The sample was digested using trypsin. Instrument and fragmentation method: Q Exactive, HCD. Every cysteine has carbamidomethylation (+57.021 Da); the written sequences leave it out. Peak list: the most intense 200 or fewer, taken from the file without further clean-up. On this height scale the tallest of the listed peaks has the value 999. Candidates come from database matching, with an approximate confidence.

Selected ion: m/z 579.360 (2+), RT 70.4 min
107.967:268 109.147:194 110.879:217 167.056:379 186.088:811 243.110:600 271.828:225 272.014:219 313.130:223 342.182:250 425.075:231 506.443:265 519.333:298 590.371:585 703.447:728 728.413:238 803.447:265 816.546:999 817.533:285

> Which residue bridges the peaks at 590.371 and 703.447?
The gap is 113.076, which matches leucine or isoleucine (L/I), residue mass 113.084.

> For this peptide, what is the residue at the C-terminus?
Residue: arginine (R).

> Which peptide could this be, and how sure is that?
NAGVILAPLQR[Label:13C(6)] [99%]

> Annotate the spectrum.
y7	816.546
b2	186.088
y6	703.447
b3	243.110
y5	590.371
y4	519.333
b4	342.182

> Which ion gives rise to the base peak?
mz=816.546; ion=y7; description=the last 7 residues (ILAPLQR), charge 1+